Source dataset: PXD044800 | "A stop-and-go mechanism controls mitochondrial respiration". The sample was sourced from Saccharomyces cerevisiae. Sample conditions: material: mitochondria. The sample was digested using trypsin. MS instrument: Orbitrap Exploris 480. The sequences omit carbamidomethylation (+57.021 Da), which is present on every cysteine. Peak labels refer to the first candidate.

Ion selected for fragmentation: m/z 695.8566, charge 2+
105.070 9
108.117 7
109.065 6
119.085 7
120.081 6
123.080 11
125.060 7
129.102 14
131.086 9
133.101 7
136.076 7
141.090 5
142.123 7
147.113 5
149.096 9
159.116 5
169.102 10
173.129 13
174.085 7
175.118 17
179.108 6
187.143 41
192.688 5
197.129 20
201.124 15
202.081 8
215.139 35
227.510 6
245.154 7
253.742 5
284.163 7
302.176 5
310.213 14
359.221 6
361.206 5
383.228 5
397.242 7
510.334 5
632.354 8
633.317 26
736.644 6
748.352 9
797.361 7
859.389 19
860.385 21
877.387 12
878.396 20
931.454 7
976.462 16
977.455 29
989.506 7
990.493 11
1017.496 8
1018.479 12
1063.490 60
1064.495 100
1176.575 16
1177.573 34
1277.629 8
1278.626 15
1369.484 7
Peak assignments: 175.118 [y1] | 633.317 [y5] | 748.352 [y6] | 877.387 [y7] | 976.462 [y8] | 1063.490 [y9] | 1176.575 [y10] | 1277.629 [y11] | 215.139 [b2] | 859.389 [y7-H2O] | 197.129 [b2-H2O] | 310.213 [b3-H2O] | 397.242 [b4-H2O] | 187.143 [a2]
Putative peptide: LTISVT(+27.99)DTEVER, probability 90%
Modified residues: formylation on T6; Formula: C58H99N15O24; Mass error: -0.1 ppm; Share of listed intensity explained: 36%; Backbone bonds with an ion: 8 of 11; Residues whose order the peaks leave open: T8-E11